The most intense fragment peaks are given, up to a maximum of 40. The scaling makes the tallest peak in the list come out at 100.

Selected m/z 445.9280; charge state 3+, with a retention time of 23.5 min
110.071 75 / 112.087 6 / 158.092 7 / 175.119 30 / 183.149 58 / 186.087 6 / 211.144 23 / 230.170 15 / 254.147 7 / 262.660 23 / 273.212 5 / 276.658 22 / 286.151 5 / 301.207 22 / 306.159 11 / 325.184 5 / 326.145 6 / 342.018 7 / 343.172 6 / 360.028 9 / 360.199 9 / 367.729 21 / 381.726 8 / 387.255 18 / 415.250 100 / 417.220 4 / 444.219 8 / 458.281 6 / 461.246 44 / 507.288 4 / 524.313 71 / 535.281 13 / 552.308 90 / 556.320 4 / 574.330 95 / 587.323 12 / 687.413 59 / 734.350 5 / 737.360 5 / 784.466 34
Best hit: (tmt)-ANHPLLTGQR
Conf.: high
Modifications: a TMT 6/10/11-plex tag on the N-terminus; Molecular formula: C55[13C]4H99N18[15N]O16; Precursor error: -0.0 ppm; Share of listed intensity explained: 88%; Protein: V-type proton ATPase catalytic subunit A (Atp6v1a, P50516); Organism: Mus musculus; Residues the ladder does not order: G8-Q9
Annotation:
110.071 75 H immonium / 112.087 6 R-17 immonium / 158.092 7 y(1)-17 / 175.119 30 y(1) / 183.149 58 PL-28 internal / 186.087 6 GQ internal / 211.144 23 PL internal / 230.170 15 tag ion / 254.147 7 n/a / 262.660 23 n/a / 273.212 5 a(1) / 276.658 22 b(3)^2 / 286.151 5 y(2)-17 / 301.207 22 b(1) / 306.159 11 n/a / 325.184 5 b(4)^2 / 326.145 6 n/a / 342.018 7 n/a / 343.172 6 y(3)-17 / 360.028 9 n/a / 360.199 9 y(3) / 367.729 21 n/a / 381.726 8 b(5)^2 / 387.255 18 a(2) / 415.250 100 b(2) / 417.220 4 n/a / 444.219 8 y(4)-17 / 458.281 6 n/a / 461.246 44 y(4) / 507.288 4 n/a / 524.313 71 a(3) / 535.281 13 b(3)-17 / 552.308 90 b(3) / 556.320 4 y(5)-18 / 574.330 95 y(5) / 587.323 12 n/a / 687.413 59 y(6) / 734.350 5 n/a / 737.360 5 n/a / 784.466 34 y(7)

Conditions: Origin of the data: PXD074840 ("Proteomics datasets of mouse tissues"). Sample from Mus musculus. Recorded for this sample: strain: C57BL/6N; sex: male and female mixed in TMT set. The peptides come from proteins digested with trypsin. How were the spectra acquired? On Orbitrap Exploris 240, using HCD.